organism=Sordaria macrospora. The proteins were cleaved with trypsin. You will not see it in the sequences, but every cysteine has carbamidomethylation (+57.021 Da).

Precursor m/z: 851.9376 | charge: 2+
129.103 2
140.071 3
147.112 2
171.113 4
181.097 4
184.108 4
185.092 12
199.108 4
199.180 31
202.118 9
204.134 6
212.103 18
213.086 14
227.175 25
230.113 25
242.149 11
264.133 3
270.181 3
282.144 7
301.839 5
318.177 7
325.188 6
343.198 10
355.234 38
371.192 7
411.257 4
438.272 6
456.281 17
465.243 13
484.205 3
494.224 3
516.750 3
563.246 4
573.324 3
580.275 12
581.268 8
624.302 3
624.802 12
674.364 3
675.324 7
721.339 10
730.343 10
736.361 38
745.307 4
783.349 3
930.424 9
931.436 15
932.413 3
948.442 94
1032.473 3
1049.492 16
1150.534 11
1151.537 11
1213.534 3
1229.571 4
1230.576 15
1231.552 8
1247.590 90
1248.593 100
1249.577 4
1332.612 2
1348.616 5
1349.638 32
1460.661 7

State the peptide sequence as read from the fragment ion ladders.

Precursor neutral mass is 1701.861 Da (m/z 851.9376, charge state 2+).

With water plus a proton (19.018) as the starting point, the y ladder from the C-terminus reads:
y1 147.112: +128.094 = K
y2 204.134: +57.022 = G
y3 318.177: +114.043 = N
y4 465.243: +147.066 = F
y5 580.275: +115.032 = D
y(n) 736.361: +156.086 = possibly R, or G + V
y(n) 948.442: +212.081 = possibly D + P
y(n) 1049.492: +101.050 = T
y(n) 1150.534: +101.042 = T
y(n) 1247.590: +97.056 = P
Whole peptide (MH+) minus the last y ion: 455.28 = an open gap

The b ladder begins at 1.007 (a proton) and is read from the N-terminus:
b2 227.175: +226.168 = perhaps L/I + L/I
b3 355.234: +128.059 = Q
b4 456.281: +101.047 = T

The steps fix [226.168]QTPTT[212.081][156.086]DFNGK, where a mass stands for residues that they leave open.

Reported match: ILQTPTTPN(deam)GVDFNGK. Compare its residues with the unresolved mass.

IL accounts for the 226.168 gap (calc. 226.168).
PN(deam) accounts for the 212.081 gap (calc. 212.080).
GV accounts for the 156.086 gap (calc. 156.090).
Whole peptide: calculated 1701.857 Da, measured 1701.861.

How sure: 99%
Assignments:
1248.59 y12+i
948.44 y9
1247.59 y12
355.23 b3
736.36 y7
199.18 a2
227.18 b2
230.11 int(QT)
212.10 int(QT-H2O)
456.28 b4
1049.49 y10
213.09 int(PN(deam))
465.24 y4
580.28 y5
185.09 int(PN(deam)-CO)
242.15 int(LQ)
1151.54 y11+i
1150.53 y11
343.20 int(LQT)
730.34 y14-NH3(2+)
930.42 y9-H2O
202.12 int(QT-CO)
318.18 y3
438.27 b4-H2O
325.19 int(LQT-H2O)
204.13 y2
199.11 int(TP)
563.25 y5-NH3
1229.57 y12-H2O
181.10 int(TP-H2O)
171.11 int(TP-CO)
484.21 int(PN(deam)GVD)
624.30 y12(2+)
1032.47 y10-NH3
147.11 y1
129.10 y1-H2O